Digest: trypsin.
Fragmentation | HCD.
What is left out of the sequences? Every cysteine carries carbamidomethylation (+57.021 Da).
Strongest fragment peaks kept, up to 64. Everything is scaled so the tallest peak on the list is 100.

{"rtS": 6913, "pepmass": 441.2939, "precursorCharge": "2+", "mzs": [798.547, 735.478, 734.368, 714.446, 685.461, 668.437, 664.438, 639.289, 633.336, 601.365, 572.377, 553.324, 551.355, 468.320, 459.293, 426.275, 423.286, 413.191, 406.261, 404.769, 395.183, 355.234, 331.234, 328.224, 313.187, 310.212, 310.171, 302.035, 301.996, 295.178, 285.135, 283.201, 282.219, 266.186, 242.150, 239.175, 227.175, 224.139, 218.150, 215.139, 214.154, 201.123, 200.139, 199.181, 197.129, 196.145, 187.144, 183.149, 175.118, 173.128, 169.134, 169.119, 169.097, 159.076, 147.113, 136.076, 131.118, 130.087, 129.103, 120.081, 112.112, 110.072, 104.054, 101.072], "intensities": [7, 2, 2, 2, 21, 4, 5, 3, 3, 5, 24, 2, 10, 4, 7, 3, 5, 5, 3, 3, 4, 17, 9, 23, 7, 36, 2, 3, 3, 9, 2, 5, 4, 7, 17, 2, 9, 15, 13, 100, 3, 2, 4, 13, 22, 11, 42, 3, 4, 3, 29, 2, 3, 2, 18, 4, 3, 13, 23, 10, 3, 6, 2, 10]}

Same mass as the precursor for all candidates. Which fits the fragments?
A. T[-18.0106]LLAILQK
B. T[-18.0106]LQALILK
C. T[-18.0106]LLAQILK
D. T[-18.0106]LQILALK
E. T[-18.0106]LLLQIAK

Answer: E

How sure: probable
Assignments: immonium Q (101.072), y1-18 (129.103), y1-17 (130.087), y1 (147.113), a2 (169.134), b2 (197.129), y2-18 (200.139), y2-17 (201.123), y2 (218.150), a3 (282.219), b3 (310.212), internal QIA (313.187), y3 (331.234), internal LLQ (355.234), y4 (459.293), internal LLLQ (468.320), b5 (551.355), y5 (572.377), b6 (664.438), y6-17 (668.437), y6 (685.461), b7 (735.478), y7 (798.547)